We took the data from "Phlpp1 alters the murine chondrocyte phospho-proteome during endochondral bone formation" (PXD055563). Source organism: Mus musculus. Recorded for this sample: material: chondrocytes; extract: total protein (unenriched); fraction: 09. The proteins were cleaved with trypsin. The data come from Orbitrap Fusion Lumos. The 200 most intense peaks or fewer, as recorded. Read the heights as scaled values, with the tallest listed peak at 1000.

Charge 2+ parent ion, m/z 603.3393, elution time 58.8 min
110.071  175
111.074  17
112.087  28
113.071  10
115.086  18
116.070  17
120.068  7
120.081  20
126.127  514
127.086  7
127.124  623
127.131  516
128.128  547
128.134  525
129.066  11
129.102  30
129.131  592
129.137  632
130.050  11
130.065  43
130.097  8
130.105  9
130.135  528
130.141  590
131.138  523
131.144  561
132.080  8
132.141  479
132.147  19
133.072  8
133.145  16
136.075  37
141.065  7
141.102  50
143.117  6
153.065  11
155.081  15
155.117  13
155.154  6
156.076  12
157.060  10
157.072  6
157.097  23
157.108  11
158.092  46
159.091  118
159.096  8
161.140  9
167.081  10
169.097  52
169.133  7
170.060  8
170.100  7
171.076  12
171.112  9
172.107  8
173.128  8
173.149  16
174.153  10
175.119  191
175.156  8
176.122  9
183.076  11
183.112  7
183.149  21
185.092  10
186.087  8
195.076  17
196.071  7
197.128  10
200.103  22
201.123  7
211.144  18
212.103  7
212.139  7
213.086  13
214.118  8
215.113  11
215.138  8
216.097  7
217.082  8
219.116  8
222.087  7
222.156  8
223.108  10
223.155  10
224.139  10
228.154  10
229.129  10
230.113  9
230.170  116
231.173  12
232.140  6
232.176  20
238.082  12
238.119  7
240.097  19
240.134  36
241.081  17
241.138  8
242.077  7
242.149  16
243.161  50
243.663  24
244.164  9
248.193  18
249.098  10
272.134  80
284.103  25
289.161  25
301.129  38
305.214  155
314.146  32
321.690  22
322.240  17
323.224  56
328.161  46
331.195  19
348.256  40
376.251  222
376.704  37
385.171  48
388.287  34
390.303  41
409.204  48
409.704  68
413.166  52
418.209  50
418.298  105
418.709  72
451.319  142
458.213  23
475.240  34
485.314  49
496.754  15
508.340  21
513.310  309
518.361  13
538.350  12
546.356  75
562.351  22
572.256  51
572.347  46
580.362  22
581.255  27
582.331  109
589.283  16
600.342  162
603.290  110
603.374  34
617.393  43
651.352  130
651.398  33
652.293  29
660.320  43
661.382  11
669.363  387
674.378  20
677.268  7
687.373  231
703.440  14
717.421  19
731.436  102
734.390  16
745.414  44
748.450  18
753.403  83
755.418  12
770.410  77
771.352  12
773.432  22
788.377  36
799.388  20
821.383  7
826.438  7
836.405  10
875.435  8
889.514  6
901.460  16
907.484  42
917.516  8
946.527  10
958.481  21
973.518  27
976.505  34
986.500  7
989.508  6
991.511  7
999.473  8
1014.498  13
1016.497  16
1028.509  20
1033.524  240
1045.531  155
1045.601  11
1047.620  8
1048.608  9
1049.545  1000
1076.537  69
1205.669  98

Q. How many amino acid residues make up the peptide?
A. Its length is 7 residues.

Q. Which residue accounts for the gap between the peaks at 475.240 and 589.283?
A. Observed difference: 114.043. Matching residue: asparagine (N). Residue mass: 114.043.

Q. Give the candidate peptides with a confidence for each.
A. (tmtpro)-LQANWNR (99%)

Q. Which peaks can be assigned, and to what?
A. [(112.087, "imm R-NH3"), (126.127, "reporter"), (127.124, "reporter"), (127.131, "reporter"), (128.128, "reporter"), (128.134, "reporter"), (129.131, "reporter"), (129.137, "reporter"), (130.135, "reporter"), (130.141, "reporter"), (131.138, "reporter"), (131.144, "reporter"), (132.141, "reporter"), (132.147, "reporter"), (133.145, "reporter"), (157.108, "y(1)-H2O"), (158.092, "y(1)-NH3"), (159.091, "imm W"), (159.096, "y(1)-NH3+i"), (175.119, "y(1)"), (176.122, "y(1)+i"), (272.134, "y(2)-NH3"), (289.161, "y(2)"), (305.214, "tag ion"), (390.303, "a(1)"), (418.298, "b(1)"), (458.213, "y(3)-NH3"), (475.240, "y(3)"), (518.361, "a(2)"), (546.356, "b(2)"), (572.256, "y(4)-NH3"), (589.283, "y(4)"), (617.393, "b(3)"), (660.320, "y(5)"), (703.440, "a(4)"), (731.436, "b(4)"), (771.352, "y(6)-NH3"), (788.377, "y(6)"), (889.514, "a(5)"), (917.516, "b(5)"), (1205.669, "precursor")]

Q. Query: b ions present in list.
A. b1, b2, b3, b4 and b5.

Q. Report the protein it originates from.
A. Spartin (Spart, Q8R1X6), residues 335 to 341.